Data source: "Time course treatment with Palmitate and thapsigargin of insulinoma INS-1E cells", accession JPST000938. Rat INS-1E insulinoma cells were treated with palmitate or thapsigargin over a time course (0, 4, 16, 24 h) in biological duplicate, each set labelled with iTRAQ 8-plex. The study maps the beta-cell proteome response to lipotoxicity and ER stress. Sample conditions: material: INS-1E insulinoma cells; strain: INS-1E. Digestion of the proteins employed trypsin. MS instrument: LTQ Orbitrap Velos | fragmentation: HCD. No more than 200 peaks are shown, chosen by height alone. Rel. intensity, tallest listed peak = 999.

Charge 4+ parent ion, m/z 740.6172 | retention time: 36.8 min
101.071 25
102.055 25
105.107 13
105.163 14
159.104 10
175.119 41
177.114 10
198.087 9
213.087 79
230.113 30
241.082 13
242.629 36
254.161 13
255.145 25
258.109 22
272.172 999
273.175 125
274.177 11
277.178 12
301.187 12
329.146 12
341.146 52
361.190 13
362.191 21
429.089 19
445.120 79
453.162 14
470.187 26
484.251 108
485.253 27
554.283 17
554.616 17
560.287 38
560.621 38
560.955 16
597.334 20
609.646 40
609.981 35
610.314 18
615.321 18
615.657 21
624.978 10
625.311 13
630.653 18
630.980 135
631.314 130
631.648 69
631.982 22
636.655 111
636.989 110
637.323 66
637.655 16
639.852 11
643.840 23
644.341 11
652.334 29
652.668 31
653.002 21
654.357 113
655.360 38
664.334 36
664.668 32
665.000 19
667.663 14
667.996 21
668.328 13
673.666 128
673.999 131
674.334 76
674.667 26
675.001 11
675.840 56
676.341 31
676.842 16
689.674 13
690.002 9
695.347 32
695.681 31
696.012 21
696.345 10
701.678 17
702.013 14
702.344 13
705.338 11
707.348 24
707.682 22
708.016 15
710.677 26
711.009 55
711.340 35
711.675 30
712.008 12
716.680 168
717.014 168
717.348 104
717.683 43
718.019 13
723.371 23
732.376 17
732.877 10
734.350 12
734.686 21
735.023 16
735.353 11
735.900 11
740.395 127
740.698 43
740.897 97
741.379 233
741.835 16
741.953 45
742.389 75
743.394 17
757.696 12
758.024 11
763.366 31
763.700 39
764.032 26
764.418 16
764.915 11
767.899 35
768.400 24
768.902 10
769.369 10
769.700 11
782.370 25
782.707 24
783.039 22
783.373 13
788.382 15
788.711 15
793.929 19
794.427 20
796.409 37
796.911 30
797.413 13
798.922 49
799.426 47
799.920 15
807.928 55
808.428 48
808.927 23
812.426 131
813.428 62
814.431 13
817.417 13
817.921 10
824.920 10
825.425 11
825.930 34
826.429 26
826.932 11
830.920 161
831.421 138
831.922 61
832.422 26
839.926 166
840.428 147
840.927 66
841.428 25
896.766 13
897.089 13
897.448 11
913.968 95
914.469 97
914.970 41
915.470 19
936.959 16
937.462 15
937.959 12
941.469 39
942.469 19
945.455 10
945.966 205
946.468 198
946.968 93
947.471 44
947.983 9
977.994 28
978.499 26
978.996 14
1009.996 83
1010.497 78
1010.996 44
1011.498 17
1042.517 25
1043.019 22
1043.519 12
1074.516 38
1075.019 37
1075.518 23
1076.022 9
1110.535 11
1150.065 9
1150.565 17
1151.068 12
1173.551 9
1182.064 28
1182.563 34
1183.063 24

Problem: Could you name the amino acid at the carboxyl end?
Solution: Arginine (R).

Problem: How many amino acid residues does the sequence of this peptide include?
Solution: 24 residues.

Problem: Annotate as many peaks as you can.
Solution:
ion	m/z
imm Q	101.071
imm E	102.055
y1	175.119
internal PD	213.087
internal EQ-CO	230.113
y4²⁺	242.629
y2-H2O	254.161
y2-NH3	255.145
internal EQ	258.109
y2	272.172
y2+i	273.175
y2+2i	274.177
internal QEA	329.146
internal PDQ	341.146
b3²⁺	362.191
internal PDQE	470.187
y4	484.251
y4+i	485.253
b12³⁺	560.287
b12³⁺+i	560.621
b12³⁺+2i	560.955
y5	597.334
b14³⁺	630.980
b14³⁺+i	631.314
b14³⁺+2i	631.648
b14³⁺+3i	631.982
y6	654.357
y6+i	655.360
b15³⁺	673.666
b15³⁺+i	673.999
b15³⁺+2i	674.334
b15³⁺+3i	674.667
b8²⁺	675.840
b8²⁺+i	676.341
b8²⁺+2i	676.842
b16³⁺	716.680
b16³⁺+i	717.014
b16³⁺+2i	717.348
b16³⁺+3i	717.683
b3	723.371
b9²⁺	732.376
b9²⁺+i	732.877
b10²⁺	767.899
b10²⁺+i	768.400
b10²⁺+2i	768.902
b18³⁺	769.369
b18³⁺+i	769.700
b19³⁺	788.382
b19³⁺+i	788.711
b11²⁺	796.409
b11²⁺+i	796.911
b11²⁺+2i	797.413
y8	812.426
y8+i	813.428
y8+2i	814.431
b12-H2O²⁺	830.920
b12-H2O²⁺+i	831.421
b12-H2O²⁺+2i	831.922
b12-H2O²⁺+3i	832.422
b12²⁺	839.926
b12²⁺+i	840.428
b12²⁺+2i	840.927
b12²⁺+3i	841.428
b22³⁺	896.766
b22³⁺+i	897.089
b14-H2O²⁺	936.959
b14-H2O²⁺+i	937.462
b14-H2O²⁺+2i	937.959
y9	941.469
y9+i	942.469
b14²⁺	945.966
b14²⁺+i	946.468
b14²⁺+2i	946.968
b14²⁺+3i	947.471
b15²⁺	1009.996
b15²⁺+i	1010.497
b15²⁺+2i	1010.996
b15²⁺+3i	1011.498
b16²⁺	1074.516
b16²⁺+i	1075.019
b16²⁺+2i	1075.518
b16²⁺+3i	1076.022
y21-NH3²⁺	1110.535
b19-NH3²⁺	1173.551
b19²⁺	1182.064
b19²⁺+i	1182.563
b19²⁺+2i	1183.063

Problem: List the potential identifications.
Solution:
1) [iTRAQ8plex]-RM[Oxidation]DEQRVDLAGSPDQEASGLPDPR (confident)

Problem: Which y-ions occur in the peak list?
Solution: y1, y2, y4, y5, y6, y8 and y9.